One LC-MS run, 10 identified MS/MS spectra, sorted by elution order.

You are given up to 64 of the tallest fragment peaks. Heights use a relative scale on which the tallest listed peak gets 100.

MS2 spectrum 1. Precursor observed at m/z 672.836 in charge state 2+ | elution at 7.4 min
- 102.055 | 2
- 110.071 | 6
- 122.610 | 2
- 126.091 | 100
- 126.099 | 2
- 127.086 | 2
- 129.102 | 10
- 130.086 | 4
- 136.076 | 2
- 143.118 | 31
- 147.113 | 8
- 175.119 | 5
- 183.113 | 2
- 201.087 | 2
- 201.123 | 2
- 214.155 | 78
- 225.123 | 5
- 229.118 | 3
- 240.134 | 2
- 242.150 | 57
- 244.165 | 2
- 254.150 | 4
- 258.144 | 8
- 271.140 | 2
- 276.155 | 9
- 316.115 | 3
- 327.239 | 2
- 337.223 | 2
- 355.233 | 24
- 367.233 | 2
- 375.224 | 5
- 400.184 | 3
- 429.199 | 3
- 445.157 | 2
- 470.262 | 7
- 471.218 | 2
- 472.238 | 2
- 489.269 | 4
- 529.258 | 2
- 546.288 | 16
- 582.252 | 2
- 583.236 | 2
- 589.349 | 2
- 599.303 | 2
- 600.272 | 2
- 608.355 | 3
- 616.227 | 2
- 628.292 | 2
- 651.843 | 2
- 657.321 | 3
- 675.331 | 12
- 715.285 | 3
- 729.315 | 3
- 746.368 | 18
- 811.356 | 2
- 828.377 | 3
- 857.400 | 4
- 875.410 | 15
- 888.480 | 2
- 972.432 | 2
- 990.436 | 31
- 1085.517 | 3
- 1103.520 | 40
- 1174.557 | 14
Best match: K[Acetyl]ALDEAEGNVEK [almost certain]
Protein match: Elongation factor Ts (tsf, O31213)
What each peak is: 102.055 -> immonium E | 126.091 -> immonium K(ac)-NH3 | 129.102 -> y1-H2O | 130.086 -> y1-NH3 | 143.118 -> a1 | 147.113 -> y1 | 201.087 -> internal EA | 201.123 -> internal LD-CO | 214.155 -> a2 | 225.123 -> b2-NH3 | 229.118 -> internal LD | 242.150 -> b2 | 258.144 -> y2-H2O | 271.140 -> internal GNV | 276.155 -> y2 | 316.115 -> internal DEA | 327.239 -> a3 | 337.223 -> b3-H2O | 355.233 -> b3 | 375.224 -> y3 | 400.184 -> internal EGNV | 429.199 -> y8-H2O++ | 445.157 -> internal DEAE | 470.262 -> b4 | 472.238 -> y4-NH3 | 489.269 -> y4 | 529.258 -> y5-NH3 | 546.288 -> y5 | 599.303 -> b5 | 657.321 -> y6-H2O | 675.331 -> y6 | 746.368 -> y7 | 857.400 -> y8-H2O | 875.410 -> y8 | 972.432 -> y9-H2O | 990.436 -> y9 | 1085.517 -> y10-H2O | 1103.520 -> y10 | 1174.557 -> y11

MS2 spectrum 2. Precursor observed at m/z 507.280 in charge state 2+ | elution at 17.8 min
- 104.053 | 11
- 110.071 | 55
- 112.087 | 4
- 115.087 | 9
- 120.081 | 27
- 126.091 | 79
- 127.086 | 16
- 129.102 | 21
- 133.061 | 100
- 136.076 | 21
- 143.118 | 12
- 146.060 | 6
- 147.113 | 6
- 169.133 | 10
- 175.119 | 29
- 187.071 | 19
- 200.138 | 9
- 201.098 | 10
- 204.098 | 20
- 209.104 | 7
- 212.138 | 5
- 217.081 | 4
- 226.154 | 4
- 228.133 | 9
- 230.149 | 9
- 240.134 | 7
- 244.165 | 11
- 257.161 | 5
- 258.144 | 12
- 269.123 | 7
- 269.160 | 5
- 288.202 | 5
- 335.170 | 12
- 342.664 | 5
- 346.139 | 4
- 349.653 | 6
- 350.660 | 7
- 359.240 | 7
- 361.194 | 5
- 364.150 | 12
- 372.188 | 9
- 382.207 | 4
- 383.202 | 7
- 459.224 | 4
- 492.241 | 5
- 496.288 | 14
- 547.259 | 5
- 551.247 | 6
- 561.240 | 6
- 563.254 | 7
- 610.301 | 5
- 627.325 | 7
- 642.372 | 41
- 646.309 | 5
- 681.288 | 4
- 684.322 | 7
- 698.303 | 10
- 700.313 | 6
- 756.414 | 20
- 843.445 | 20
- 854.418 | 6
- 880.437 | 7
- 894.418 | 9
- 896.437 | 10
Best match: K[Acetyl]SNPWALR [almost certain]
Protein match: Cobalamin biosynthesis protein (cobN, Q9RJ19)
What each peak is: 112.087 -> immonium R-NH3 | 126.091 -> immonium K(ac)-NH3 | 143.118 -> a1 | 175.119 -> y1 | 230.149 -> a2 | 240.134 -> b2-H2O | 258.144 -> b2 | 288.202 -> y2 | 359.240 -> y3 | 372.188 -> b3 | 642.372 -> y5 | 756.414 -> y6 | 843.445 -> y7

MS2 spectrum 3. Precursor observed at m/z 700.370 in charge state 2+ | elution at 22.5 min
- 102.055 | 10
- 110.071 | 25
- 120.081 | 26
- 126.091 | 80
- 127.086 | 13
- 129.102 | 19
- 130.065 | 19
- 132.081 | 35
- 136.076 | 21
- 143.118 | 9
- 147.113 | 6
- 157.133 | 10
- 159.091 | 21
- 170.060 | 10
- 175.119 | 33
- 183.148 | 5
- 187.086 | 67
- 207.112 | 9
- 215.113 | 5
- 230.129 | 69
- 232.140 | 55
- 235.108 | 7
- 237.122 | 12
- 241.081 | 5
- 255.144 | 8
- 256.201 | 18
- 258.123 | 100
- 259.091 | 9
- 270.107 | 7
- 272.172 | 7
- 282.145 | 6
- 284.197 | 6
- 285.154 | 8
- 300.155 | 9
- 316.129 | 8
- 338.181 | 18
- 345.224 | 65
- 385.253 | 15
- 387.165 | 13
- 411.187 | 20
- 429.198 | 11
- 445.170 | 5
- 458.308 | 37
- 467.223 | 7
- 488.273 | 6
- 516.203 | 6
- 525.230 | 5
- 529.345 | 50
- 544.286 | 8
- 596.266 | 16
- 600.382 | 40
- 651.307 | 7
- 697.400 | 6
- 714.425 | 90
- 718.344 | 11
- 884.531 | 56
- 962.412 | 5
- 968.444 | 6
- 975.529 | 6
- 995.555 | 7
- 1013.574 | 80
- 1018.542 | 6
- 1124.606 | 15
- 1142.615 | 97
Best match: AWEEK[Acetyl]NAAILGR [almost certain]
Protein match: Uncharacterized protein (SCO2999, Q8CJY0)
What each peak is: 102.055 -> immonium E | 126.091 -> immonium K(ac)-NH3 | 143.118 -> immonium K(ac) | 159.091 -> immonium W | 175.119 -> y1 | 215.113 -> y2-NH3 | 230.129 -> a2 | 232.140 -> y2 | 241.081 -> internal EE-H2O | 258.123 -> b2 | 259.091 -> internal EE | 282.145 -> internal EK[Acetyl]-H2O | 284.197 -> internal ILG | 285.154 -> internal K[Acetyl]N | 300.155 -> internal EK[Acetyl] | 316.129 -> internal WE | 345.224 -> y3 | 387.165 -> b3 | 411.187 -> internal EEK[Acetyl]-H2O | 429.198 -> internal EEK[Acetyl] | 445.170 -> internal WEE | 458.308 -> y4 | 516.203 -> b4 | 529.345 -> y5 | 600.382 -> y6 | 697.400 -> y7-NH3 | 714.425 -> y7 | 884.531 -> y8 | 995.555 -> y9-H2O | 1013.574 -> y9 | 1124.606 -> y10-H2O | 1142.615 -> y10

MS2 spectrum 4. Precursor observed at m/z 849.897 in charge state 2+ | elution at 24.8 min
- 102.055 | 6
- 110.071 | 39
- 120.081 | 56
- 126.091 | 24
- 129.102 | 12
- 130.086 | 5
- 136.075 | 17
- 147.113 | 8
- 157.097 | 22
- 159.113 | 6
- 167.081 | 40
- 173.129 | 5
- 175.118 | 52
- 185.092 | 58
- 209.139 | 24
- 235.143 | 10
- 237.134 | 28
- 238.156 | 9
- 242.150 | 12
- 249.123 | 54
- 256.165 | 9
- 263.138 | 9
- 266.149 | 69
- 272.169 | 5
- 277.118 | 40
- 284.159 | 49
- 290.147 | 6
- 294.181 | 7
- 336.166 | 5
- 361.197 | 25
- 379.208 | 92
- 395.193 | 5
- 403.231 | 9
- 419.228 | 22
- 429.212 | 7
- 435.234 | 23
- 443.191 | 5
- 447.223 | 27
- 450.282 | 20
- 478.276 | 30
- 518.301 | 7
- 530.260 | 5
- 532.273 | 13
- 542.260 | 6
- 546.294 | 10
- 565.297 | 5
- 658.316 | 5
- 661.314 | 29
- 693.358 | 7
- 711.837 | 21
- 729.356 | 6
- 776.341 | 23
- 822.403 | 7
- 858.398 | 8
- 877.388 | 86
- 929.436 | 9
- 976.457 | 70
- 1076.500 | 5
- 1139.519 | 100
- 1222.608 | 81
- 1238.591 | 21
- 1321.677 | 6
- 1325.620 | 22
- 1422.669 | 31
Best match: FEPSVYVTDEEIDR [almost certain]
Protein match: Diaminobutyrate-pyruvate aminotransferase (SCO6279, Q93S10)
What each peak is: 102.055 -> immonium E | 120.081 -> immonium F | 136.075 -> immonium Y | 157.097 -> internal PS-CO | 167.081 -> internal PS-H2O | 175.118 -> y1 | 185.092 -> internal PS | 235.143 -> internal VY-CO | 249.123 -> a2 | 263.138 -> internal VY | 266.149 -> internal PSV-H2O | 277.118 -> b2 | 284.159 -> internal PSV | 290.147 -> y2 | 403.231 -> y3 | 443.191 -> b4-H2O | 447.223 -> internal PSVY | 532.273 -> y4 | 542.260 -> b5-H2O | 546.294 -> internal PSVYV | 661.314 -> y5 | 711.837 -> y12++ | 776.341 -> y6 | 822.403 -> b7 | 877.388 -> y7 | 976.457 -> y8 | 1139.519 -> y9 | 1238.591 -> y10 | 1325.620 -> y11 | 1422.669 -> y12

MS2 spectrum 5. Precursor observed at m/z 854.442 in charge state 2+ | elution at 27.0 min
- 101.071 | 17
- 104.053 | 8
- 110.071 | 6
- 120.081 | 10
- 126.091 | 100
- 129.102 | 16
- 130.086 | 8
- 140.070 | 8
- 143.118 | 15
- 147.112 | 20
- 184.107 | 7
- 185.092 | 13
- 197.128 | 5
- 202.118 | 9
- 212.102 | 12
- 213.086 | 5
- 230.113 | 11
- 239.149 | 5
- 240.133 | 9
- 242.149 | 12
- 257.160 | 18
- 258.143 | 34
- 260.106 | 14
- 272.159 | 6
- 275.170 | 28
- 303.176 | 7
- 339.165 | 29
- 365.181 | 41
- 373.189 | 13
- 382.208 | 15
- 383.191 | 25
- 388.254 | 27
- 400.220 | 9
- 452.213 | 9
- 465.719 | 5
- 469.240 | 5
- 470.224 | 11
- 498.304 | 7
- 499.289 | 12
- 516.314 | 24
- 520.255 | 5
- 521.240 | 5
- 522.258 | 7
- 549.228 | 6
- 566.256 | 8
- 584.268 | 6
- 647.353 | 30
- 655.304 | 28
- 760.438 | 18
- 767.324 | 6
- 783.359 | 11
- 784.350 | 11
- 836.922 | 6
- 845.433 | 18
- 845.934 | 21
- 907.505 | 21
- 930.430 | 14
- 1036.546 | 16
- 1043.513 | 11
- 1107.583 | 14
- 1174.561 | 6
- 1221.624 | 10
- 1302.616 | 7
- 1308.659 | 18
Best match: QTK[Acetyl]SNAEFLMQIQK [almost certain]
Protein match: Transcription termination factor Rho (rho, Q8CJR6)
What each peak is: 101.071 -> a1 | 104.053 -> immonium M | 120.081 -> immonium F | 126.091 -> immonium K(ac)-NH3 | 129.102 -> y1-H2O | 130.086 -> y1-NH3 | 143.118 -> immonium K(ac) | 147.112 -> y1 | 202.118 -> a2 | 212.102 -> b2-H2O | 213.086 -> b2-NH3 | 230.113 -> b2 | 242.149 -> internal QI | 257.160 -> y2-H2O | 258.143 -> y2-NH3 | 260.106 -> internal MQ | 272.159 -> internal TK[Acetyl] | 275.170 -> y2 | 373.189 -> internal LMQ | 382.208 -> b3-H2O | 383.191 -> b3-NH3 | 388.254 -> y3 | 400.220 -> b3 | 465.719 -> b8-H2O++ | 469.240 -> b4-H2O | 470.224 -> b4-NH3 | 498.304 -> y4-H2O | 499.289 -> y4-NH3 | 516.314 -> y4 | 520.255 -> internal FLMQ | 521.240 -> internal EFLM | 522.258 -> b9-H2O++ | 584.268 -> b5-NH3 | 647.353 -> y5 | 655.304 -> b6-NH3 | 760.438 -> y6 | 783.359 -> b7-H2O | 784.350 -> b7-NH3 | 845.433 -> parent-H2O++ | 845.934 -> parent-H2O++ M+1 | 907.505 -> y7 | 930.430 -> b8-H2O | 1036.546 -> y8 | 1043.513 -> b9-H2O | 1107.583 -> y9 | 1174.561 -> b10-H2O | 1221.624 -> y10 | 1302.616 -> b11-H2O | 1308.659 -> y11

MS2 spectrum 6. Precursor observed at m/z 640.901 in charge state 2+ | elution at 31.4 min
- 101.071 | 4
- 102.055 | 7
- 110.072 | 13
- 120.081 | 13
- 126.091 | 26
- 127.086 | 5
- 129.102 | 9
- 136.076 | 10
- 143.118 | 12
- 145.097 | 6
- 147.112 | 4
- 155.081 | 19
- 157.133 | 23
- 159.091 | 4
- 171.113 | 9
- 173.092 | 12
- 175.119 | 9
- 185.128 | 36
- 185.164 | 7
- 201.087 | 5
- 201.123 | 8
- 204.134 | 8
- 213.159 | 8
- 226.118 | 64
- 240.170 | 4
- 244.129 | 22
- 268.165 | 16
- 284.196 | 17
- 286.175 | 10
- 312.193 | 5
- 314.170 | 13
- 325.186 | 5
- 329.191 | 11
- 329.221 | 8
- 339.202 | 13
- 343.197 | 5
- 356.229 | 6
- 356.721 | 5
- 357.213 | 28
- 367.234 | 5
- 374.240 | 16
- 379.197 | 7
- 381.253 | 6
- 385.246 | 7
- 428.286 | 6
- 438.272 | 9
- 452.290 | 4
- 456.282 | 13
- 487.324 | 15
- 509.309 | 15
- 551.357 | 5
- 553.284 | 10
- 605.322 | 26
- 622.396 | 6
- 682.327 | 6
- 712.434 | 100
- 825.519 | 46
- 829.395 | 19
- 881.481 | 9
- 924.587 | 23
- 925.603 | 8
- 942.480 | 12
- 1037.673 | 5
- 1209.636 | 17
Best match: ATALVLPQLK[Acetyl]GK [almost certain]
Protein match: Glyceraldehyde-3-phosphate dehydrogenase (gap, Q9Z518)
What each peak is: 101.071 -> immonium Q | 126.091 -> immonium K(ac)-NH3 | 129.102 -> y1-H2O | 143.118 -> immonium K(ac) | 145.097 -> a2 | 147.112 -> y1 | 155.081 -> b2-H2O | 157.133 -> internal AL-CO | 173.092 -> b2 | 185.128 -> internal AL | 185.164 -> internal LV-CO | 204.134 -> y2 | 213.159 -> internal LV | 226.118 -> b3-H2O | 244.129 -> b3 | 268.165 -> internal TAL-H2O | 284.196 -> internal LK[Acetyl] | 286.175 -> internal TAL | 339.202 -> b4-H2O | 356.229 -> y3-H2O | 356.721 -> y6++ | 357.213 -> b4 | 374.240 -> y3 | 385.246 -> internal TALV | 428.286 -> a5 | 438.272 -> b5-H2O | 452.290 -> internal LPQL | 456.282 -> b5 | 487.324 -> y4 | 509.309 -> internal PQLK[Acetyl] | 551.357 -> b6-H2O | 712.434 -> y6 | 825.519 -> y7 | 924.587 -> y8 | 1037.673 -> y9

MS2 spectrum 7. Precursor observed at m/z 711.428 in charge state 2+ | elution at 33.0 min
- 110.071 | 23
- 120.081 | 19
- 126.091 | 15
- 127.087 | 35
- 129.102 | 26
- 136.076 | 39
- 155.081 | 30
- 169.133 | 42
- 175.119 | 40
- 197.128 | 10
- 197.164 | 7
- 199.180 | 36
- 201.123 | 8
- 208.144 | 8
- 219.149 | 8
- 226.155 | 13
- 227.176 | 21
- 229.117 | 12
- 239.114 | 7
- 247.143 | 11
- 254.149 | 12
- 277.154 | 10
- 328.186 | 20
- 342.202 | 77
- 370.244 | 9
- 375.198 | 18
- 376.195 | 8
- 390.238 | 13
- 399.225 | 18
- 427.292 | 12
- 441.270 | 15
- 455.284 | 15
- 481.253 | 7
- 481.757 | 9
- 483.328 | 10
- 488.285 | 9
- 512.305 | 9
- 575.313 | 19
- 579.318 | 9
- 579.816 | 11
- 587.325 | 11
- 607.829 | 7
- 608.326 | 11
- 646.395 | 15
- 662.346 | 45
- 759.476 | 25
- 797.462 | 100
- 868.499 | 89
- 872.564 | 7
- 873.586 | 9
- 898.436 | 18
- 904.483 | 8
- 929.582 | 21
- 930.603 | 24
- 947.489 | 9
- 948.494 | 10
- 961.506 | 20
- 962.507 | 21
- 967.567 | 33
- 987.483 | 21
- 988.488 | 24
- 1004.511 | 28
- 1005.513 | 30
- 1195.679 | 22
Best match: IIDLVAPIGK[Acetyl]GQR [almost certain]
Protein match: Transcription termination factor Rho (rho, Q8CJR6)
What each peak is: 126.091 -> immonium K(ac)-NH3 | 175.119 -> y1 | 199.180 -> a2 | 227.176 -> b2 | 328.186 -> internal DLV | 342.202 -> b3 | 399.225 -> internal DLVA | 427.292 -> a4 | 441.270 -> internal IDLV | 455.284 -> b4 | 587.325 -> y5 | 797.462 -> y7 | 868.499 -> y8 | 967.567 -> y9 | 1195.679 -> y11

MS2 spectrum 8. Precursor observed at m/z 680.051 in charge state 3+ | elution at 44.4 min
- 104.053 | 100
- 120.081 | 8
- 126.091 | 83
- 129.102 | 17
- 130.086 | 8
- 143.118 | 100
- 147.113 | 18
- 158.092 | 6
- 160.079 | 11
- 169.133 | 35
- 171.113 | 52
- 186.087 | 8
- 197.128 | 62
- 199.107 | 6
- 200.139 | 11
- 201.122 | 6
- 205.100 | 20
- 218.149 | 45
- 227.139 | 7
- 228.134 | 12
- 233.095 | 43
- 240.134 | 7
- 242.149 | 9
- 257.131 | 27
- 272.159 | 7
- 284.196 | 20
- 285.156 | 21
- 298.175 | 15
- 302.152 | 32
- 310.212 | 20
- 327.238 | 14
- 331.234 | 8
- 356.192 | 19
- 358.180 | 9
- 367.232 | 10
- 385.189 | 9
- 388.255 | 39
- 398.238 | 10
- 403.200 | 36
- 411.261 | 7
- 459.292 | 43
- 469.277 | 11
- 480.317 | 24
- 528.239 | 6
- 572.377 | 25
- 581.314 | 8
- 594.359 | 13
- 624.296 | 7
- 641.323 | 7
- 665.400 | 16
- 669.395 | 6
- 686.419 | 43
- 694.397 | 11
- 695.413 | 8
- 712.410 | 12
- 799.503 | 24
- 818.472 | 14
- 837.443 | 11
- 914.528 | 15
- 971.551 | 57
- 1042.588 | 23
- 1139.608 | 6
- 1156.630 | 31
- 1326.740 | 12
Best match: GLMTPVIK[Acetyl]NAGDLNLAGIAK [almost certain]
Protein match: Dihydrolipoamide acetyltransferase component of pyruvate dehydrogenase complex (sucB, Q9S2Q5)
What each peak is: 104.053 -> immonium M | 126.091 -> immonium K(ac)-NH3 | 129.102 -> y1-H2O | 130.086 -> y1-NH3 | 143.118 -> a2 | 147.113 -> y1 | 158.092 -> internal NA-CO | 169.133 -> internal PV-CO | 171.113 -> b2 | 186.087 -> internal NA | 197.128 -> internal PV | 199.107 -> internal TP | 200.139 -> y2-H2O | 201.122 -> y2-NH3 | 205.100 -> internal MT-CO | 218.149 -> y2 | 228.134 -> internal LN | 233.095 -> internal MT | 242.149 -> internal LAG | 284.196 -> internal IK[Acetyl] | 285.156 -> internal K[Acetyl]N | 298.175 -> internal TPV | 302.152 -> b3 | 310.212 -> internal PVI | 331.234 -> y3 | 356.192 -> internal K[Acetyl]NA | 385.189 -> b4-H2O | 388.255 -> y4 | 398.238 -> internal IK[Acetyl]N | 403.200 -> b4 | 411.261 -> internal TPVI | 459.292 -> y5 | 469.277 -> internal IK[Acetyl]NA | 480.317 -> internal PVIK[Acetyl] | 572.377 -> y6 | 581.314 -> b6-H2O | 594.359 -> internal PVIK[Acetyl]N | 665.400 -> internal PVIK[Acetyl]NA | 669.395 -> y7-NH3 | 686.419 -> y7 | 694.397 -> b7-H2O | 712.410 -> b7 | 799.503 -> y8 | 818.472 -> y16++ | 914.528 -> y9 | 971.551 -> y10 | 1042.588 -> y11 | 1139.608 -> y12-NH3 | 1156.630 -> y12 | 1326.740 -> y13

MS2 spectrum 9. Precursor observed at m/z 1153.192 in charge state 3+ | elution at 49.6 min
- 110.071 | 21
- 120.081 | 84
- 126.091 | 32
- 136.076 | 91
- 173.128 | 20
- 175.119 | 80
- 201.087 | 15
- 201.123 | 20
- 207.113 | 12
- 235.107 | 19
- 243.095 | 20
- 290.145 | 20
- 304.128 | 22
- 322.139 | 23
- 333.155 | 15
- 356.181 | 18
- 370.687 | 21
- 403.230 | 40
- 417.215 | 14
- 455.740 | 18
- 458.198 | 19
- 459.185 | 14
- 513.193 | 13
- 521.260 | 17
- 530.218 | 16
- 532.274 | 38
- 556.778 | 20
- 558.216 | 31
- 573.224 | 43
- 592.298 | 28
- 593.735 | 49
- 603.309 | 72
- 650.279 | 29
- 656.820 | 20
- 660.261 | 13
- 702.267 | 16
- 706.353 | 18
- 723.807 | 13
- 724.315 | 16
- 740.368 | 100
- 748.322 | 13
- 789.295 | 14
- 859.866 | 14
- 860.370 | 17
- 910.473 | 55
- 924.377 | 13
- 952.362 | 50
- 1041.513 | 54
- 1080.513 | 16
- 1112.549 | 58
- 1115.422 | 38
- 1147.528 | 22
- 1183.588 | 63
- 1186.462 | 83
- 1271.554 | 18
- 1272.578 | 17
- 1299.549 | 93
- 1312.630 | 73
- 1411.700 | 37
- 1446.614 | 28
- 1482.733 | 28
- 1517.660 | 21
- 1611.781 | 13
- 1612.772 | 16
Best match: ERGDDESYYAIFANSGAEAVEAAMK[Acetyl]HAELDR [almost certain]
Protein match: Diaminobutyrate-pyruvate aminotransferase (SCO6279, Q93S10)
What each peak is: 110.071 -> immonium H | 120.081 -> immonium F | 126.091 -> immonium K(ac)-NH3 | 136.076 -> immonium Y | 175.119 -> y1 | 201.087 -> internal AE | 207.113 -> internal YA-CO | 235.107 -> internal YA | 290.145 -> y2 | 333.155 -> internal FAN | 370.687 -> y6++ | 403.230 -> y3 | 455.740 -> y7++ | 458.198 -> b4 | 521.260 -> y8++ | 532.274 -> y4 | 556.778 -> y9++ | 558.216 -> b9++ | 573.224 -> b5 | 592.298 -> y10++ | 593.735 -> b10++ | 603.309 -> y5 | 650.279 -> b11++ | 656.820 -> y11++ | 702.267 -> b6 | 706.353 -> y12++ | 723.807 -> b12++ | 724.315 -> b12++ M+1 | 740.368 -> y6 | 789.295 -> b7 | 859.866 -> b15++ | 860.370 -> b15++ M+1 | 910.473 -> y7 | 952.362 -> b8 | 1041.513 -> y8 | 1112.549 -> y9 | 1115.422 -> b9 | 1183.588 -> y10 | 1186.462 -> b10 | 1271.554 -> a11 | 1299.549 -> b11 | 1312.630 -> y11 | 1411.700 -> y12 | 1446.614 -> b12 | 1482.733 -> y13 | 1517.660 -> b13 | 1611.781 -> y14 | 1612.772 -> y14 M+1

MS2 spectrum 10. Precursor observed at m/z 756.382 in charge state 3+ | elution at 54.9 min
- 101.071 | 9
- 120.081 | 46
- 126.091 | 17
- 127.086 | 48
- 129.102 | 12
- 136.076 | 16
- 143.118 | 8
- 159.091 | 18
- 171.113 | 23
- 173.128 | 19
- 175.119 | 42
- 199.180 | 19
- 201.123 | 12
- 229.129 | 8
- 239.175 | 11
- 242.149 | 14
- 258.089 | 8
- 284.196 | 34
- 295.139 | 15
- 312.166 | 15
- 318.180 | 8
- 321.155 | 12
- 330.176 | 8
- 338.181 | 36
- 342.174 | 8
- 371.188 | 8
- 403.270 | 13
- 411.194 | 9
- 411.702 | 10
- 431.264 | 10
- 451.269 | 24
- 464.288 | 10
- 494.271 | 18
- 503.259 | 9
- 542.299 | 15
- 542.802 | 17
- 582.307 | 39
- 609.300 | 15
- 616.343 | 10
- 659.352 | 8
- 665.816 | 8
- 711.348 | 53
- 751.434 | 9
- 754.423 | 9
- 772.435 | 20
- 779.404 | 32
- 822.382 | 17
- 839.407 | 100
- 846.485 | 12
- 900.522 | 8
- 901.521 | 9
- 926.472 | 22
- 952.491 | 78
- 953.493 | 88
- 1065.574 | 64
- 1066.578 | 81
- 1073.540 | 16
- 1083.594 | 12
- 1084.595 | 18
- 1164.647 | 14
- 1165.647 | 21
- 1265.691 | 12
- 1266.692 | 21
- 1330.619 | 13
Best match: ISSPPVK[Acetyl]WPC[Carbamidomethyl]FFGIDFATR [almost certain]
Protein match: Amidophosphoribosyltransferase (purF, Q7AKK3)
What each peak is: 120.081 -> immonium F | 126.091 -> immonium K(ac)-NH3 | 143.118 -> immonium K(ac) | 159.091 -> immonium W | 173.128 -> a2 | 175.119 -> y1 | 201.123 -> b2 | 330.176 -> y3-NH3 | 494.271 -> y4 | 609.300 -> y5 | 665.816 -> y11++ | 751.434 -> b7 | 779.404 -> y7 | 926.472 -> y8 | 1073.540 -> y9 | 1330.619 -> y11

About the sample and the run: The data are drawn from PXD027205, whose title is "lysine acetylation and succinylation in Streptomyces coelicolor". Sample organism: Streptomyces coelicolor. The study maps lysine acetylation and succinylation in Streptomyces coelicolor and tests how deleting the sirtuin-type deacylases CobB1 and CobB2 changes them. Wild type was profiled for the acetylome, and wild type, ∆SccobB1 and ∆SccobB2 were quantified in three biological replicates after antibody enrichment of acetylated or succinylated peptides. Sample conditions: strain: M145; material: mycelium cells; medium: TSB with 50 mM glucose; time: log phase, 2 days. The proteins underwent trypsin digestion. Which instrument and fragmentation? Q Exactive HF-X and HCD.